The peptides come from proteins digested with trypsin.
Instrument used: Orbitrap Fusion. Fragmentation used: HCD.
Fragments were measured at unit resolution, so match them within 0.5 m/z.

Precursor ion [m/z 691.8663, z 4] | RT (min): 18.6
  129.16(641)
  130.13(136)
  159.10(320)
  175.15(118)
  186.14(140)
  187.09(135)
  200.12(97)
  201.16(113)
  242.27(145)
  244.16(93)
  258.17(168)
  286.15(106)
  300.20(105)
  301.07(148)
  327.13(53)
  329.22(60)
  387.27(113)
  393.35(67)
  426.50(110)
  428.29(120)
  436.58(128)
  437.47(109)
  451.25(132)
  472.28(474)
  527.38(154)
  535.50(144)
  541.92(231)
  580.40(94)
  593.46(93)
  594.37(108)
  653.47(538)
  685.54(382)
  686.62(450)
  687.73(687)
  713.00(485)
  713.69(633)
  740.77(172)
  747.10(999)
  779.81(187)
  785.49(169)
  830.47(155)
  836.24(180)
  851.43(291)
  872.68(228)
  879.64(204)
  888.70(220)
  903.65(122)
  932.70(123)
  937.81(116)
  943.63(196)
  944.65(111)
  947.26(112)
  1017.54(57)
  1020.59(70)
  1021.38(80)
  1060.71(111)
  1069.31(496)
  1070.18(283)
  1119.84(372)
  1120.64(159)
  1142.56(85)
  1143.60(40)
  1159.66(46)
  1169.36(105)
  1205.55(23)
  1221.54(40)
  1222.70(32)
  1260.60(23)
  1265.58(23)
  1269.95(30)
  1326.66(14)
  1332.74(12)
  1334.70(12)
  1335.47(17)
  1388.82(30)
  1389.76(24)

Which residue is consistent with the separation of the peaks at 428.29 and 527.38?
The observed gap, 99.09, agrees with the residue mass of valine (V), 99.07.

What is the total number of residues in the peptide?
26 amino acid residues.

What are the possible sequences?
* KLWVTPSSENPHGATSTVSQGKPSLR [very strong, 99%]

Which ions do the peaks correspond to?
{"immonium W": 159.10, "y1": 175.15, "b2": 242.27, "y6++": 329.22, "y7++": 393.35, "b3": 428.29, "y4": 472.28, "b4": 527.38, "y16+++": 541.92, "y11++": 580.40, "parent-H2O++++": 687.73, "y21+++": 713.00, "y22+++": 747.10, "y23+++": 779.81, "y7": 785.49, "y8": 872.68, "y25+++": 879.64, "b17-H2O++": 888.70, "b18++": 947.26, "y20++": 1020.59, "y21++": 1069.31, "y22++": 1119.84, "b10": 1142.56, "b10 M+1": 1143.60, "y11": 1159.66, "y23++": 1169.36, "b11-H2O": 1221.54, "y12": 1260.60, "y14": 1388.82, "y14 M+1": 1389.76}

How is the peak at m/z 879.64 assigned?
The peak at m/z 879.64 belongs to y25+++, i.e. the last 25 residues (LWVTPSSENPHGATSTVSQGKPSLR), charge 3+.

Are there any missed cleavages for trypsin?
1: after K1.

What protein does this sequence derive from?
Tight junction protein 1 (Tjp1, A0A0U1RPB2), residues 30 to 55.